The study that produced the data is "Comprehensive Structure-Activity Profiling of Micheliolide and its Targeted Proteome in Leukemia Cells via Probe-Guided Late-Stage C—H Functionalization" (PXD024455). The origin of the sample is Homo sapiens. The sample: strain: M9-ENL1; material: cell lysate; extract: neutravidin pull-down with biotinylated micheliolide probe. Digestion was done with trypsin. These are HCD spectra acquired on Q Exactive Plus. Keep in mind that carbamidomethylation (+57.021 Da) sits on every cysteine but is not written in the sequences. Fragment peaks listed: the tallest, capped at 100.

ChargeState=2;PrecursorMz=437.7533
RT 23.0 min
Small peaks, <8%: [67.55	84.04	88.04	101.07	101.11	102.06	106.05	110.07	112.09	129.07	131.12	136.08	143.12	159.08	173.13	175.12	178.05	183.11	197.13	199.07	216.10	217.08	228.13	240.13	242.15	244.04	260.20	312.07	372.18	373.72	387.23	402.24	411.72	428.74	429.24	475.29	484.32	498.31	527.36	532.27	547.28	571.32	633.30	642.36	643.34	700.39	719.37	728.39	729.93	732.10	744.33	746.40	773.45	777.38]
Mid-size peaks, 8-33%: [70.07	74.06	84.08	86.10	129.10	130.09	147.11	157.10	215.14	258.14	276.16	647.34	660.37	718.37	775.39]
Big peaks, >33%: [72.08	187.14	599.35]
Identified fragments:
- y1 +K, 147.11
- y2 +E, 276.16
- y4 +RD, 547.28
- y5 +L, 660.37
- y6 +L, 773.45
- y6^2, 387.23
- b2 +TL, 215.14
- b4 +LR, 484.32
- b5 +D, 599.35
- b6 +E, 728.39
- y1-18, 129.10
- y1-17, 130.09
- y2-18, 258.14
- y5-18, 642.36
- y5-17, 643.34
- b2-18, 197.13
- a1, 74.06
- a2, 187.14
- p-18^2, 428.74
- p-17^2, 429.24
- E-18 immonium, 84.04
- K-17 immonium, 84.08
- L/I immonium, 86.10
- D immonium, 88.04
- K immonium, 101.11
- E immonium, 102.06
- R-17 immonium, 112.09
What it could be: {"TLLRDEK": 0.99}
Modified residues: none | Monoisotopic mass: 873.4920 Da | Error: +0.1 ppm | Backbone bonds with an ion: 6 of 6 | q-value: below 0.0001 | Taxon: Homo sapiens